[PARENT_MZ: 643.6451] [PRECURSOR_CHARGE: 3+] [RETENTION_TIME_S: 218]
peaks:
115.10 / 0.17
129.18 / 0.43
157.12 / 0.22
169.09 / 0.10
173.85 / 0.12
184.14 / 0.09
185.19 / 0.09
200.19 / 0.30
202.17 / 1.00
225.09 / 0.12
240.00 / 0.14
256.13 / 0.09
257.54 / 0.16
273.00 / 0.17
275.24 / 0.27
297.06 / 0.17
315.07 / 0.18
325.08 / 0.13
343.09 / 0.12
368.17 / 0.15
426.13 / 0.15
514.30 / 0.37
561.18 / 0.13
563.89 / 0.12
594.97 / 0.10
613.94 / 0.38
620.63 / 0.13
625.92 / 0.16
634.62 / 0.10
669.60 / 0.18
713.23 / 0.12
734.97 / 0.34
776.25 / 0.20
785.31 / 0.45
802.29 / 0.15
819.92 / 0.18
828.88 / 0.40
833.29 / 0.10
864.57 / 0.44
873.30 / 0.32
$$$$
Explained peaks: 202.17 b2; 785.31 y14(2+); 864.57 y16(2+); 129.18 y1-H2O; 828.88 y15(2+); 613.94 y11(2+); 514.30 y5; 734.97 y13(2+); 873.30 y8; 275.24 y2; 273.00 b3; 343.09 b4-NH3; 256.13 b3-NH3; 184.14 b2-H2O
ID: SNASTLESHETEEPAAKK
Estimated probability: 99%
Competing matches: none
Chemical formula: C79H129N23O33 | Explained intensity: 56% | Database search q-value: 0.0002 | Neutral mass: 1927.913 Da

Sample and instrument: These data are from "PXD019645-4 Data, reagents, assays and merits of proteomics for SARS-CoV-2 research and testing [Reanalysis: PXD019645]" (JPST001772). The digest was prepared with trypsin. These spectra were measured on Orbitrap Fusion Lumos. Expect fragment mass errors of up to 0.5 m/z.